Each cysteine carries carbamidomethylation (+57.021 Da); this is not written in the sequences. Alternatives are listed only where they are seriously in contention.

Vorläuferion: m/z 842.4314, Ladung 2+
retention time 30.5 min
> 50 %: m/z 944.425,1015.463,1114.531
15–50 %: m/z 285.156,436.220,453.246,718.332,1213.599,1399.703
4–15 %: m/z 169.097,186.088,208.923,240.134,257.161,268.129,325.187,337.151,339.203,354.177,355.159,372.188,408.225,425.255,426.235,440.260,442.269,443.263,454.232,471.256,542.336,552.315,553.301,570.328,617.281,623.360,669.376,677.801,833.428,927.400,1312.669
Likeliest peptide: QGVSVVVAPETPCQGR (confident, 99%)
PTMs: only the fixed ones | Elemental formula: C70H118N22O24S | Mass error: +4.3 ppm | Bonds covered: 9 of 15 | Source protein: methionine--tRNA ligase (TGGT1_289300, S7VYI1) | Taxon: Toxoplasma gondii | Stretches of unproven order: Q1-G2, P9-E10, P12-R16
Marked peaks: y8 (944.43) | y9 (1015.46) | y10 (1114.53) | y11 (1213.60) | b3 (285.16) | y13 (1399.70) | b5-H2O (453.25) | y6 (718.33) | b4-H2O (354.18) | y5 (617.28) | b6-NH3 (553.30) | b6-H2O (552.32) | b5-NH3 (454.23) | b2 (186.09) | y12 (1312.67) | b3-NH3 (268.13) | b5 (471.26) | b4 (372.19) | prec-H2O++ (833.43) | b6 (570.33) | b4-NH3 (355.16) | a5 (443.26) | y8-NH3 (927.40) | a3 (257.16) | int. AP (169.10)

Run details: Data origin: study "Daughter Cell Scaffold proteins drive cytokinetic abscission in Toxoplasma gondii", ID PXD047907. The sample is from Toxoplasma gondii GT1. Conditions of this sample: material: tachyzoites. The protease here was trypsin. The measurements were made on Q Exactive.